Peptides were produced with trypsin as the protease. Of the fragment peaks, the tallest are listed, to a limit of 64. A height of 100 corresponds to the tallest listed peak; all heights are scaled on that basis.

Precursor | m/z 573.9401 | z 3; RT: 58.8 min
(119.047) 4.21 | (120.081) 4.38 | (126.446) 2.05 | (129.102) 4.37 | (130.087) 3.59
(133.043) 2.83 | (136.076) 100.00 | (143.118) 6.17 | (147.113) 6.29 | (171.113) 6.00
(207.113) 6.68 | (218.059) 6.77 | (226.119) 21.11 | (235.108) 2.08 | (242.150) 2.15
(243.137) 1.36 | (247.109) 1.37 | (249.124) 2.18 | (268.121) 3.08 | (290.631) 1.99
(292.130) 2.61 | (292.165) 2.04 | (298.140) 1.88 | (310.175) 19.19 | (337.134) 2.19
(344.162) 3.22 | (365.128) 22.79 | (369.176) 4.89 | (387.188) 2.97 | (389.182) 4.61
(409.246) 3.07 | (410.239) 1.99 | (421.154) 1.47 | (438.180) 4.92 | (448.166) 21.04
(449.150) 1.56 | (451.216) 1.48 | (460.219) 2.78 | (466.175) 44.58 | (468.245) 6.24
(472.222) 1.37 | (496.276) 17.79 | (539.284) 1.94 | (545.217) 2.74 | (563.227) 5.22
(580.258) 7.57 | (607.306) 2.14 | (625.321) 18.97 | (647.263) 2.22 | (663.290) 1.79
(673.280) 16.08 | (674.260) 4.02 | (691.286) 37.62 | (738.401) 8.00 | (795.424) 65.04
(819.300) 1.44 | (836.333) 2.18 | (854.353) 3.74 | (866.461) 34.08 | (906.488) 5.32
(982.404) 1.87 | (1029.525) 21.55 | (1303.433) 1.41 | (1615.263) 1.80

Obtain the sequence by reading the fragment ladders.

The 3+ precursor ion, m/z 573.9401, has neutral mass 1718.798 Da.

In the y series, reading runs from the C-terminus and begins at water plus a proton (19.018):
y1 147.113: +128.095 = K
y2 310.175: +163.062 = Y
y3 409.246: +99.071 = V
y4 496.276: +87.030 = S
y5 625.321: +129.045 = E
y6 738.401: +113.080 = L/I
y7 795.424: +57.023 = G
y8 866.461: +71.037 = A
y9 1029.525: +163.064 = Y
Intact peptide (MH+) less the final y ion: 690.28 = a gap, left open

Reading the b ions from the N-terminus, with a proton (1.007) as the start:
b2 218.059: +217.052 = a gap consistent with C(+57.02) + G
b3 365.128: +147.069 = F
b4 466.175: +101.047 = T
b5 563.227: +97.052 = P
b6 691.286: +128.059 = Q
b7 854.353: +163.067 = Y
b? 982.404: +128.051 = a gap consistent with Q, or A + G

Reading, N- to C-terminus: [gap 217.052]FTPQYAGLESVYK (unresolved stretches are given as masses). I and L are not distinguished.

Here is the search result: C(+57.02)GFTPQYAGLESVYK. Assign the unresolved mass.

C(+57.02)G accounts for the 217.052 gap (calc. 217.052).
The peptide's calculated mass is 1718.797 Da.

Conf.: very high, 99%
Fragment ions:
  120.081 immonium F
  129.102 y1-H2O+
  130.087 y1-NH3+
  133.043 a1+
  136.076 immonium Y
  143.118 int GL-CO
  147.113 y1+
  171.113 int GL
  207.113 int YA-CO
  218.059 b2+
  226.119 int PQ
  235.108 int YA
  242.150 int AGL
  249.124 int FT
  292.130 int QY
  292.165 y2-H2O+
  310.175 y2+
  337.134 a3+
  365.128 b3+
  387.188 int GLES
  389.182 int PQY
  409.246 y3+
  438.180 a4+
  448.166 b4-H2O+
  460.219 int PQYA
  466.175 b4+
  496.276 y4+
  545.217 b5-H2O+
  563.227 b5+
  607.306 y5-H2O+
  625.321 y5+
  663.290 a6+
  673.280 b6-H2O+
  674.260 b6-NH3+
  691.286 b6+
  738.401 y6+
  795.424 y7+
  836.333 b7-H2O+
  854.353 b7+
  866.461 y8+
  982.404 b9+
  1029.525 y9+